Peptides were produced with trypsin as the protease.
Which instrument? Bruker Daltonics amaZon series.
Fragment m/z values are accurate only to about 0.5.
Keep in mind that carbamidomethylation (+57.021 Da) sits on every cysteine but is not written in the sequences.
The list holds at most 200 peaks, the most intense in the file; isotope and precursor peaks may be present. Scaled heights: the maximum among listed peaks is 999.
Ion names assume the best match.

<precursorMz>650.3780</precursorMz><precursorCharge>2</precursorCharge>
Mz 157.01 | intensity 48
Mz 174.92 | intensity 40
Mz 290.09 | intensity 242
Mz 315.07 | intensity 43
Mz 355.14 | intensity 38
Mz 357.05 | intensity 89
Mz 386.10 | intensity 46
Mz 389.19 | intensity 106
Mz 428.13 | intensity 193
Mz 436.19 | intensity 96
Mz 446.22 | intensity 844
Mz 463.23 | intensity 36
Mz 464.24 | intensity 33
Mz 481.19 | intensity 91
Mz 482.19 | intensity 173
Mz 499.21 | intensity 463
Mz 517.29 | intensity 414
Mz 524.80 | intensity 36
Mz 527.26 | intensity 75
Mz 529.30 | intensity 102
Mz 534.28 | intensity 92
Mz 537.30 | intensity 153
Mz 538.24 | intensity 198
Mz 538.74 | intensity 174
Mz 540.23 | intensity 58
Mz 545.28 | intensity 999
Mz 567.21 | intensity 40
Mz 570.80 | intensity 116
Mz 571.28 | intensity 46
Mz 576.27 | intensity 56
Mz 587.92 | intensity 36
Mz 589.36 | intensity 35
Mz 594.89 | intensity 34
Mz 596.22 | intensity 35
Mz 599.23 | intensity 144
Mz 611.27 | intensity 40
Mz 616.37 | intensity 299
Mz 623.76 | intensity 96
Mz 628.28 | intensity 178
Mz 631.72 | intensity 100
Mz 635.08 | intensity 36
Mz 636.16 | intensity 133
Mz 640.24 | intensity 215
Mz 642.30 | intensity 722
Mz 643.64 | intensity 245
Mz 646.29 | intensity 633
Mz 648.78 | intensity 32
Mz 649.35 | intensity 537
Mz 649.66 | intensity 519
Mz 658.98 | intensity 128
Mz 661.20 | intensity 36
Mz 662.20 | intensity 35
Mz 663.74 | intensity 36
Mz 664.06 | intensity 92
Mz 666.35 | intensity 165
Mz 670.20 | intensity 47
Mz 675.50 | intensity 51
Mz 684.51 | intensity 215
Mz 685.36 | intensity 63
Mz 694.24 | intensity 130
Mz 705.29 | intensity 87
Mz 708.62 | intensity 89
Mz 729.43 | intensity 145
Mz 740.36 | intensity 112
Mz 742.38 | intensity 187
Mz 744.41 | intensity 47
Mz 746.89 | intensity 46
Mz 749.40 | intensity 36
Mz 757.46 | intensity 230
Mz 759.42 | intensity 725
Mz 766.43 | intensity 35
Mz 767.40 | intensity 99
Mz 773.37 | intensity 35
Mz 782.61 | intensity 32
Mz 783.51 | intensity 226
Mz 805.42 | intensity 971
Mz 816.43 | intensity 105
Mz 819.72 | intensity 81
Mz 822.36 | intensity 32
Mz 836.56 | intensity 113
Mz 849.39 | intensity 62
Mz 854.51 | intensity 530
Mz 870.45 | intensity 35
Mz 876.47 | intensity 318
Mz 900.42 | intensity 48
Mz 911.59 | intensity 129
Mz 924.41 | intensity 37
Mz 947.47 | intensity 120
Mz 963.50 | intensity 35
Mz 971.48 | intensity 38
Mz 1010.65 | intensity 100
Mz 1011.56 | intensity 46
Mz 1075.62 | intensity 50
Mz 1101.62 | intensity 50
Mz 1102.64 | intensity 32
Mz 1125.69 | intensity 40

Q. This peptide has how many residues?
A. Residues: 12.

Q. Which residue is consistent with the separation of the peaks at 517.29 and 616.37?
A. The match is valine (V): gap 99.08, residue mass 99.07.

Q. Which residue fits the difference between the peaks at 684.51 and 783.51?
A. gap=99.00; residue=valine (V); residue mass=99.07

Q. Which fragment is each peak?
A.
y2 +DR	290.09
y3 +V	389.19
y4 +G	446.22
y5 +A	517.29
y6 +V	616.37
y7 +L	729.43
y8 +S	816.43
y10++ +QE	537.30
b3 +ILQ	355.14
b5 +ES	571.28
b6 +L	684.51
b7 +V	783.51
b8 +A	854.51
b9 +G	911.59
b10 +V	1010.65
b11 +D	1125.69
b6-H2O	666.35
b7-NH3	766.43
b8-H2O	836.56
precursor-NH3++	642.30
b6 M+1	685.36
b10 M+1	1011.56

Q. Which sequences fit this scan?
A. ILQESLVAGVDR (confident)

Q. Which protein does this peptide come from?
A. Arginine biosynthesis bifunctional protein ArgJ (argJ, S7V301), residues 197 to 208.

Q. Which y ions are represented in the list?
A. y2, y3, y4, y5, y6, y7, y8 and y10.

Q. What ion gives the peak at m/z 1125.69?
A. mz=1125.69; ion=b11; description=the first 11 residues (ILQESLVAGVD), charge 1+

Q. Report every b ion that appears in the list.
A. b3, b5, b6, b7, b8, b9, b10 and b11.